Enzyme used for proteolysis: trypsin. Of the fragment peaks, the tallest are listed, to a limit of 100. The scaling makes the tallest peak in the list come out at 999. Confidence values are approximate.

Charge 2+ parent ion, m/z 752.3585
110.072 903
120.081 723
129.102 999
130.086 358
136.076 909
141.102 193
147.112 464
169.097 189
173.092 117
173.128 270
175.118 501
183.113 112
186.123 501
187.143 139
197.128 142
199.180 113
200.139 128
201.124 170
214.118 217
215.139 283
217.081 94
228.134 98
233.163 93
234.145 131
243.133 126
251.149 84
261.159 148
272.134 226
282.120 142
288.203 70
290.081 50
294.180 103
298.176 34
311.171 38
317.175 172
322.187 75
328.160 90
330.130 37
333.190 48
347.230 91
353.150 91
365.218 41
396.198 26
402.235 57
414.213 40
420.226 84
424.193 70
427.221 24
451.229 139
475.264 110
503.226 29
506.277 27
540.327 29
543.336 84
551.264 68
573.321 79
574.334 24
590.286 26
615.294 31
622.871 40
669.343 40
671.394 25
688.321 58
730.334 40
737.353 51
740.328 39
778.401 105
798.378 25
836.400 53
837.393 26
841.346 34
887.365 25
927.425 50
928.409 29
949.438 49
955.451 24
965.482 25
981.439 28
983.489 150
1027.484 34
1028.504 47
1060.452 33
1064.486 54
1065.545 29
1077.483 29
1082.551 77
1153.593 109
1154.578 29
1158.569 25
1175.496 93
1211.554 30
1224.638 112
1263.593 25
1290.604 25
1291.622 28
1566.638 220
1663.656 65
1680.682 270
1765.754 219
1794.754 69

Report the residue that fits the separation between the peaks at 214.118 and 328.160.
It works out to 114.042, which fits asparagine (N) (residue mass 114.043).

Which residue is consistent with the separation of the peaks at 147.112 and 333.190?
The gap equals 186.078 and corresponds to tryptophan (W), which has a residue mass of 186.079.

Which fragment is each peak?
110.07  immonium H
120.08  immonium F
129.10  y(1)-H2O
130.09  y(1)-NH3
147.11  y(1)
186.12  a(2)
214.12  b(2)
328.16  b(3)
333.19  y(2)
420.23  y(3)
551.26  y(4)
669.34  b(6)
688.32  y(5)
798.38  b(7)-H2O
949.44  y(7)
1060.45  y(8)-NH3
1077.48  y(8)
1158.57  y(9)-H2O
1290.60  y(10)

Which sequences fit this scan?
NVNVQNFHMSWK (99%)

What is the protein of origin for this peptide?
Putative alpha-actinin (A0A3Q0KE94), residues 168 to 179.

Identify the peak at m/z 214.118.
That peak, m/z 214.118, is b(2): the first 2 residues (NV), charge 1+.

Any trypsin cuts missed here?
No, none.

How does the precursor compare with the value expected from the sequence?
The m/z should be 752.3617 in theory, so the error is -4.3 ppm.